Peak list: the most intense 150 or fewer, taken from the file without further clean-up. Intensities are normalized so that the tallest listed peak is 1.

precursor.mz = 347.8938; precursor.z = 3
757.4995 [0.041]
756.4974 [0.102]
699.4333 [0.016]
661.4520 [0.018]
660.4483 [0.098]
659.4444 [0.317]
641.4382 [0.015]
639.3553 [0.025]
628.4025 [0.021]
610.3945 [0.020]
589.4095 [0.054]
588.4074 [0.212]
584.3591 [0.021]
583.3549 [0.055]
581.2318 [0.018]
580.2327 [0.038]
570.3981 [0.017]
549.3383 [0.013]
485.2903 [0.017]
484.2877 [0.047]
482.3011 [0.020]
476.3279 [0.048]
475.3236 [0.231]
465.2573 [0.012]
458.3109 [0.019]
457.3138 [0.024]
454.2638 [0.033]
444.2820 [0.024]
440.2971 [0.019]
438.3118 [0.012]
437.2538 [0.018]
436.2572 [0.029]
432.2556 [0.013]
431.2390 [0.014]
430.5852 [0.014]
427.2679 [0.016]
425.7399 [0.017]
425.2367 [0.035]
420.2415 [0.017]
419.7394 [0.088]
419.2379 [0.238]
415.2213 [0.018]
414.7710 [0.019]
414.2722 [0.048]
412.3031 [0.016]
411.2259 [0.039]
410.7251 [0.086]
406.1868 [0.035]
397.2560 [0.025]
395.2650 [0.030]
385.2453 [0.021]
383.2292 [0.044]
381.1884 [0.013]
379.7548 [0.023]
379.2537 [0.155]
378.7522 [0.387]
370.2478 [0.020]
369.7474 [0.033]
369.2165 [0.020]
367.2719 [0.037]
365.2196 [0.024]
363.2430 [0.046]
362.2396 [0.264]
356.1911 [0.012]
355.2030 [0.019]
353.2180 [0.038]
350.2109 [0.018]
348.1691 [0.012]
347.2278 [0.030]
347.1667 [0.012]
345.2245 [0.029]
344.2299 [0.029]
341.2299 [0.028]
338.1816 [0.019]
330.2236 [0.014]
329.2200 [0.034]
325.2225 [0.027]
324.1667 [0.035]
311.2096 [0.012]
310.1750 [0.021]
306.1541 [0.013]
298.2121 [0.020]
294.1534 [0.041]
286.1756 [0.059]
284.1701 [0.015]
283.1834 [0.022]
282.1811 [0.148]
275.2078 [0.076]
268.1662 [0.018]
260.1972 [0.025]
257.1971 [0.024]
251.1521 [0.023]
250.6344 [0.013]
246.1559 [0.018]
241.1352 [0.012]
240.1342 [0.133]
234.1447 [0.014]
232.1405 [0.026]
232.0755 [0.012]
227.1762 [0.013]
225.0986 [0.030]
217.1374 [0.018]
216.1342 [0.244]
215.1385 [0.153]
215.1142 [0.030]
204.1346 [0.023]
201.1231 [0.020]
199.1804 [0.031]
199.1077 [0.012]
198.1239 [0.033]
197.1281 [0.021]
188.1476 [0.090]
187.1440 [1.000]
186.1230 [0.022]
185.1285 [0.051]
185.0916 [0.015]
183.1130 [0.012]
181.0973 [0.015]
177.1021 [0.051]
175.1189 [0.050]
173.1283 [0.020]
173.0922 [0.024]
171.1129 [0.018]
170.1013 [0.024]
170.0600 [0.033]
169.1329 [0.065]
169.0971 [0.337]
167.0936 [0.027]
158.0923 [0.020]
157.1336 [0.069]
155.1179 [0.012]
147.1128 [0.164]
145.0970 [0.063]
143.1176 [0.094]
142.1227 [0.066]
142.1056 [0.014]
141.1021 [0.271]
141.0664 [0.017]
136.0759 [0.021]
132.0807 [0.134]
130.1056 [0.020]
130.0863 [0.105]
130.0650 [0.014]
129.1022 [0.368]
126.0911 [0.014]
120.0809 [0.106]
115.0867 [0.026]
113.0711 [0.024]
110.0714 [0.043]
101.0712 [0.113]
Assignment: TIAPALISKK, 0.99
Mods: none; Molecular formula: C48H88N12O13; Calculated monoisotopic mass: 1040.6594 Da; Bonds covered: 8 of 9; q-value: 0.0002; Protein: phosphopyruvate hydratase (ENO1, A0A3Q2IEM4); Position in protein: 195-204
Assignments: a2 187.1440, y7(2+) 378.7522, y1-H2O 129.1022, int AP 169.0971, y6 659.4444, int AP-CO 141.1021, y3 362.2396, int SK 216.1342, y4 475.3236, y5 588.4074, y1 147.1128, y7(2+)+i 379.2537, b2 215.1385, int IAP 282.1811, int APA 240.1342, y1-NH3 130.0863, y7 756.4974, y6+i 660.4483, a2+i 188.1476, y2 275.2078, int IA-CO 157.1336, b3 286.1756, y5+i 589.4095, int IA 185.1285, y8(2+) 414.2722, y4+i 476.3279, y3+i 363.2430, b4 383.2292, y7+i 757.4995, int IAPA 353.2180, int ISK 329.2200, int SK-H2O 198.1239, y7-H2O(2+) 369.7474, b5 454.2638, int LI-CO 199.1804, int PALI 395.2650, b5-H2O 436.2572, y3-H2O 344.2299, y2-H2O 257.1971, y4-H2O 457.3138, int AP+i 170.1013, b4-H2O 365.2196, y7(2+)+2i 379.7548, int IAP+i 283.1834, b2-H2O 197.1281, int ALIS 385.2453, int PALISK 610.3945, y7-H2O(2+)+i 370.2478, int IS 201.1231, y1-H2O+i 130.1056, int IS-CO 173.1283, int ALI 298.2121, y8(2+)+i 414.7710, int SK+i 217.1374, y6+2i 661.4520, b3-H2O 268.1662, y5-H2O 570.3981, y6-H2O 641.4382, int AP-CO+i 142.1056, int ISK+i 330.2236, int LI 227.1762, b6-H2O 549.3383, int APA+i 241.1352, int ISK-H2O 311.2096, int IS-H2O 183.1130

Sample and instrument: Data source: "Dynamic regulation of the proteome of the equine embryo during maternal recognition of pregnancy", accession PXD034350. The sample material stems from Equus caballus. The study examines how the proteome and transcriptome of the equine embryo change during maternal recognition of pregnancy. Embryos were collected by uterine flushing from mares on days 10 to 13 after ovulation, and proteins were compared mainly between small (≤5 mm) and large (≥7 mm) embryos. For digestion, trypsin was used. Recorded with HCD fragmentation (instrument: Q Exactive HF).